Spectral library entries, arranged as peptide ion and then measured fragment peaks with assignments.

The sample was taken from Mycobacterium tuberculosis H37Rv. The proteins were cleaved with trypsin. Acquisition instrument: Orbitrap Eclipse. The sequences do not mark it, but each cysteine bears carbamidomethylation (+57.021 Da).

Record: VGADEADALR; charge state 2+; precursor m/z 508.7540
127.09 105
129.07 81
129.10 277 a2
130.09 164
136.08 295
147.11 253
157.10 197 b2
157.13 252
173.13 91
175.12 297 y1
181.06 159
181.67 134
185.13 117
185.17 231
187.14 108
197.13 86
199.07 92
210.03 184
212.10 136
216.10 534
230.11 94
240.10 172
241.08 117
246.18 90
258.11 85
268.11 122
286.12 999
288.20 172 y2
293.12 114
303.20 169
309.11 522
311.14 111
312.12 107
329.15 84
359.24 96 y3
374.24 125
411.23 157
445.28 368
474.27 110 y4
490.22 110
499.27 572
499.77 577
500.26 97
545.31 214 y5
553.26 105
556.31 143
574.32 689
624.30 150
634.82 138
672.36 308
674.35 301 y6
687.40 236
691.36 147
691.86 172
706.27 92
728.36 136
752.36 213
758.44 427
775.40 203
789.38 371 y7
833.40 113
860.41 206 y8
887.48 82
917.43 675 y9
Assignment confidence: 99%

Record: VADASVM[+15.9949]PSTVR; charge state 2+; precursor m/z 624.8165
112.08 105
115.82 110
127.09 100
129.10 195
136.08 127
143.12 180 a2
171.11 206 b2
171.97 133
175.12 302 y1
180.05 122
181.65 186
181.67 306
192.02 138
210.03 185
238.02 191
239.00 222
256.25 154
277.13 146
286.14 352 b3
296.18 325
398.37 177
559.32 804 y5
579.29 387
597.30 305
602.85 789
607.11 763
607.30 999
615.85 301
616.34 234
642.35 324 y6-CH4SO
706.36 517 y6
805.42 312 y7
828.46 291 y8-CH4SO
892.45 281 y8
929.49 190
963.50 209 y9
1014.52 221
1078.52 301 y10
Assignment confidence: 99%